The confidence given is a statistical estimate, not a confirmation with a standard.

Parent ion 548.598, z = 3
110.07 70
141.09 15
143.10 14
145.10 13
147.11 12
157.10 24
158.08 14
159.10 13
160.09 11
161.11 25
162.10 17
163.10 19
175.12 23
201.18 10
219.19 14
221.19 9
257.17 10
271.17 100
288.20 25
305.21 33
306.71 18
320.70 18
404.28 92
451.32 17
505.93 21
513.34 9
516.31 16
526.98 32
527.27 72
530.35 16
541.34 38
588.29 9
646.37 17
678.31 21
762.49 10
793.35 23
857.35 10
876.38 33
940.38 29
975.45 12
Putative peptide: (+304.21)-VHVM(+15.99)DGSEFM(+15.99)R, confident
Modified residues: an iTRAQ 8-plex tag on the N-terminus, oxidation on M4 and oxidation on M10
Formula: C62[13C]7H110N19[15N]O22S2
Monoisotopic mass: 1642.7750 Da
Bonds covered: 6 of 10
Organism: Phaeodactylum tricornutum
Order not fixed by the main ion series: D5-E8, F9-M10
Peak labels: 110.07 [immonium H] | 175.12 [y1] | 271.17 [b2++] | 305.21 [whole tag] | 320.70 [b3++] | 404.28 [b1] | 513.34 [a2] | 527.27 [parent-CH4SO+++] | 541.34 [b2] | 588.29 [b8++] | 793.35 [y7-CH4SO] | 857.35 [y7] | 940.38 [y8-CH4SO]

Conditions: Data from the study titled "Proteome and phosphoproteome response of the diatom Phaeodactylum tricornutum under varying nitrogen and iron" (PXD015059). Material from Phaeodactylum tricornutum was analysed. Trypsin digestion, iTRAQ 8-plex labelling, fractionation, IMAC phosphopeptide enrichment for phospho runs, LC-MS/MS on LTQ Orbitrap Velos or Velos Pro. Conditions of this sample: material: cells. Digested with trypsin. Mass spectrometer: LTQ Orbitrap Velos.